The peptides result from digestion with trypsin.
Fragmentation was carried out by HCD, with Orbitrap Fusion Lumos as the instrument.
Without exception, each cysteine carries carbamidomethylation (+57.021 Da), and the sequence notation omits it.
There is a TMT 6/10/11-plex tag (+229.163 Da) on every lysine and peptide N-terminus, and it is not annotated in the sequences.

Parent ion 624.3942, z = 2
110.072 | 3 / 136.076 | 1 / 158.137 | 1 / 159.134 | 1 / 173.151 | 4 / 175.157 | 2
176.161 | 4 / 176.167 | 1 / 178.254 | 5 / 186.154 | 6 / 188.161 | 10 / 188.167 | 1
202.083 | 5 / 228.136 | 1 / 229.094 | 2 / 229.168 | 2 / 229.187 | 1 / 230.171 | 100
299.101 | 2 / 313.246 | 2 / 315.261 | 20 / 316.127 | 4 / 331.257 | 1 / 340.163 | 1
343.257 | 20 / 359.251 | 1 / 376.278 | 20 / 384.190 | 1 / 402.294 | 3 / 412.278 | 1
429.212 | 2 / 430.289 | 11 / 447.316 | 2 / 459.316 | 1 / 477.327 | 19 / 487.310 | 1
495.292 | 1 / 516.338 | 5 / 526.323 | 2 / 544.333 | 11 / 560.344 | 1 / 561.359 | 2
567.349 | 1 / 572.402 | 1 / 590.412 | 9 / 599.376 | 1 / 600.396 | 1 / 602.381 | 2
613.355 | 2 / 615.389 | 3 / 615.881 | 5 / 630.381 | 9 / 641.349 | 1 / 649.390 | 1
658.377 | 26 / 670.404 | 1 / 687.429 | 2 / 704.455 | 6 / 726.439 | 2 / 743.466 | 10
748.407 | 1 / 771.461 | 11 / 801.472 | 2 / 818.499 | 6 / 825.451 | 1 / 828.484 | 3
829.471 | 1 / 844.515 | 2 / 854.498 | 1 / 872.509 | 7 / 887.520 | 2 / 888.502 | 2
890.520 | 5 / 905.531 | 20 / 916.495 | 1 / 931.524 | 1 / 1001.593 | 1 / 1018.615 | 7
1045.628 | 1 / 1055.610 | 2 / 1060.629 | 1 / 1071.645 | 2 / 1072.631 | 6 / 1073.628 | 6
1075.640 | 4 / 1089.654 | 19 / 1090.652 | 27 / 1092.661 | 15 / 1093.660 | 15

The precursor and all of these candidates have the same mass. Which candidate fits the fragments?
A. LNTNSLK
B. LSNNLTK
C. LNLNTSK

B, which is LSNNLTK.

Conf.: almost certain, 99%
Ions assigned: 202.083 [int(SN)] | 228.136 [int(NL)] | 229.094 [int(NN)] | 230.171 [tag ion] | 315.261 [a1] | 316.127 [int(SNN)] | 343.257 [b1] | 359.251 [y1-17] | 376.278 [y1] | 402.294 [a2] | 412.278 [b2-18] | 429.212 [int(SNNL)] | 430.289 [b2] | 459.316 [y2-18] | 477.327 [y2] | 516.338 [a3] | 526.323 [b3-18] | 544.333 [b3] | 572.402 [y3-18] | 590.412 [y3] | 615.389 [prec-18^2+] | 615.881 [prec-17^2+] | 630.381 [a4] | 641.349 [b4-17] | 658.377 [b4] | 687.429 [y4-17] | 704.455 [y4] | 743.466 [a5] | 771.461 [b5] | 801.472 [y5-17] | 818.499 [y5] | 844.515 [a6] | 854.498 [b6-18] | 872.509 [b6] | 887.520 [y6-18] | 888.502 [y6-17] | 905.531 [y6]